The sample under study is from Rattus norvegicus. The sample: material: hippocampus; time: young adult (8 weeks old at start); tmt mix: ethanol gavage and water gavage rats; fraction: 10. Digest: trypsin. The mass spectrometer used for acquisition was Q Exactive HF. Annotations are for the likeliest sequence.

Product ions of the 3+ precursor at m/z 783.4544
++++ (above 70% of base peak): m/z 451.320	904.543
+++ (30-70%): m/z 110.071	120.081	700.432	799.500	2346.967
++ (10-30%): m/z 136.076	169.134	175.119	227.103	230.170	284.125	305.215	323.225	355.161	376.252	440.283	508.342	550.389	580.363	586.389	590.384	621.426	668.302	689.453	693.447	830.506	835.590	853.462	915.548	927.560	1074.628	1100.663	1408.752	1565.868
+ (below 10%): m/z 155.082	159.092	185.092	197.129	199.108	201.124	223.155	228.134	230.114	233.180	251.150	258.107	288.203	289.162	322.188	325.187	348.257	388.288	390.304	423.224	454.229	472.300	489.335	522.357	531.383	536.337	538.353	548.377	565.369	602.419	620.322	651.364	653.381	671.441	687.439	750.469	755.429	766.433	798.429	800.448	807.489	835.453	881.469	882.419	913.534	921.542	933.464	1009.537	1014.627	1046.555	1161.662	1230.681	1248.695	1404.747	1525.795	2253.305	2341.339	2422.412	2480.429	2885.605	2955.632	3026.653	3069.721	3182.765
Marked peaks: 451.320 y1 +K(tmtpro), 550.389 y2 +V, 621.426 y3 +A, 750.469 y4 +E, 807.489 y5 +G, 904.543 y6 +P, 1100.663 y8 +PV, 376.252 b1 +(tmtpro)-A, 586.389 b3 +PL, 700.432 b4 +N, 799.500 b5 +V, 927.560 b6 +Q, 1074.628 b7 +F, 1161.662 b8 +S, 1248.695 b9 +S, 766.433 y12-H2O^2, 1230.681 b9-H2O, 348.257 a1, 258.107 internal GEA, 284.125 internal PGE, 325.187 internal PLN, 355.161 internal PGEA, 454.229 internal PGEAV, 120.081 F immonium, 305.215 cleaved tag
Possible sequences:
#1 (tmtpro)-APLNVQFSSPVPGEAVK(tmtpro), 99%
Modifications: a TMTpro tag on the N-terminus and a TMTpro tag on K17
Formula: C95[13C]14H176N22[15N]4O30
Bonds covered: 14 of 16
From protein: Filamin B (Flnb, A0A0G2JXT8)
Location: 878-894
Taxon: Rattus norvegicus
Order taken from the database: P2-L3, P10-V11